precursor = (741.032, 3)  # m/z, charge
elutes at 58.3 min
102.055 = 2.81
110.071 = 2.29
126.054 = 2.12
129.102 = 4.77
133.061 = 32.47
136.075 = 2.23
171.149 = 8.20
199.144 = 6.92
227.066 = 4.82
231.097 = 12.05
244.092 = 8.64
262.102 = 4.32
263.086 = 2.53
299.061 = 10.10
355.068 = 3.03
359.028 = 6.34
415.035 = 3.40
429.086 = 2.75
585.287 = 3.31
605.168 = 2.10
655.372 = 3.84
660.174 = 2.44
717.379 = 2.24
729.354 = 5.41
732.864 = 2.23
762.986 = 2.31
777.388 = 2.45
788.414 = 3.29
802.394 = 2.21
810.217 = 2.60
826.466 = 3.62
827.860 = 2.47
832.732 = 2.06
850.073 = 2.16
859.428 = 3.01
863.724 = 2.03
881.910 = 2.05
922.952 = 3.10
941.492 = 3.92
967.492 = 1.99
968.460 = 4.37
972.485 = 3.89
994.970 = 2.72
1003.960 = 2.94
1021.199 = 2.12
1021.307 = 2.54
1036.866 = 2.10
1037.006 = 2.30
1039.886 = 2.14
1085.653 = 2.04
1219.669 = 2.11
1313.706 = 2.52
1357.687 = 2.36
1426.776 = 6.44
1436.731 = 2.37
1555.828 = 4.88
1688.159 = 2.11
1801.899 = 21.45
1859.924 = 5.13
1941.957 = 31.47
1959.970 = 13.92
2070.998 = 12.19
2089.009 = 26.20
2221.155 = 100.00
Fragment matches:
| m/z | ion |
|---|---|
| 133.061 | y1 +N |
| 262.102 | y2 +E |
| 199.144 | b2 +VV |
| 585.287 | b5 +EQE |
| 826.466 | b7 +KI |
| 941.492 | b8 +D |
| 1313.706 | b11 +KLM |
| 1555.828 | b13 +IE |
| 1801.899 | b15 +MD |
| 1959.970 | b17 +GT |
| 2089.009 | b18 +E |
| 244.092 | y2-H2O |
| 1941.957 | b17-H2O |
| 2070.998 | b18-H2O |
| 171.149 | a2 |
| 231.097 | internal TE |
| 102.055 | E immonium |
Proposed peptides:
1) VVEQEKIDKLMIEMDGTEN (prob. 99%)
Share of listed intensity explained: 45%
Backbone bonds with an ion: 9 of 18
From protein: Alpha-enolase (ENO1, Q9XSJ4)
Protein positions: 84-102
Order not shown by the fragments: E3-E5, K6-I7, K9-M11, I12-E13, M14-D15, G16-T17

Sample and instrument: Species sampled: Bos taurus. Protease treatment was omitted before the peptides were measured.